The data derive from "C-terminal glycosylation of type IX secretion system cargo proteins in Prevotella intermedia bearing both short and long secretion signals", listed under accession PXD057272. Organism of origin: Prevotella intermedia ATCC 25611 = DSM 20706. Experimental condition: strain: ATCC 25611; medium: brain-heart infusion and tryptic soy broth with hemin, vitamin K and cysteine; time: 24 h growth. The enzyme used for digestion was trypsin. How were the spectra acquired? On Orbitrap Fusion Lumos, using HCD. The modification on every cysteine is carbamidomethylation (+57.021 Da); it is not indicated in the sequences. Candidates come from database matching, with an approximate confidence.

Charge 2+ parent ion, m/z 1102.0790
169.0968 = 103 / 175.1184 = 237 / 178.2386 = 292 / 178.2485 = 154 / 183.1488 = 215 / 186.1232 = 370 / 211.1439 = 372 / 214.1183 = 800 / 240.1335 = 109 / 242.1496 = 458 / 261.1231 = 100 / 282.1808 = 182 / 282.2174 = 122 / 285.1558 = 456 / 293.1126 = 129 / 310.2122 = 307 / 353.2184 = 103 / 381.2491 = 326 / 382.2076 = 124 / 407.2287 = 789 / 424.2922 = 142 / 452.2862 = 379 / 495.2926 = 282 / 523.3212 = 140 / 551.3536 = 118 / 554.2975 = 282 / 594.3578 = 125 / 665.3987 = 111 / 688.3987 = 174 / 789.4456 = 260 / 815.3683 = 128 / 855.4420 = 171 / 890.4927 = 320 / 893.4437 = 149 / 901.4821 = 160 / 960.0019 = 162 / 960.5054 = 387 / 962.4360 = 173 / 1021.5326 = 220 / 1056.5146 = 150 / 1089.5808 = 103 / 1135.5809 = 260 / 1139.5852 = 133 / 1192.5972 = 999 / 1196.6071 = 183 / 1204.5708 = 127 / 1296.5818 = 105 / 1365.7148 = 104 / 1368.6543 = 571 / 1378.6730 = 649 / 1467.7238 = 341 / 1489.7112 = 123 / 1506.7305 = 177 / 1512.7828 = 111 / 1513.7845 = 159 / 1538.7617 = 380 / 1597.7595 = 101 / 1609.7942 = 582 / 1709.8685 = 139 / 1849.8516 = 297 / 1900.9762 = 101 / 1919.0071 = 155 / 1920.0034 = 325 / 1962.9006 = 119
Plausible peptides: {"NVAPLVAAVGDGHTALYFPYK": "99%"}
Molecular formula: C104H155N25O28
Theoretical neutral mass: 2202.1473 Da
Intensity explained: 51%
Measured neutral mass: 2202.143 Da
Annotated peaks: 407.2287 y3 +PYK | 554.2975 y4 +F | 901.4821 y7 +ALY | 1139.5852 y9 +HT | 1196.6071 y10 +G | 1368.6543 y12 +GD | 1467.7238 y13 +V | 1538.7617 y14 +A | 1609.7942 y15 +A | 1919.0071 y18 +PLV | 960.0019 y18++ | 214.1183 b2 +NV | 285.1558 b3 +A | 382.2076 b4 +P | 495.2926 b5 +L | 594.3578 b6 +V | 665.3987 b7 +A | 1900.9762 y18-H2O | 186.1232 a2 | 242.1496 int VAA | 282.1808 int APL | 310.2122 int PLV | 381.2491 int VAPL | 452.2862 int PLVAA | 551.3536 int PLVAAV | 1920.0034 y18 13C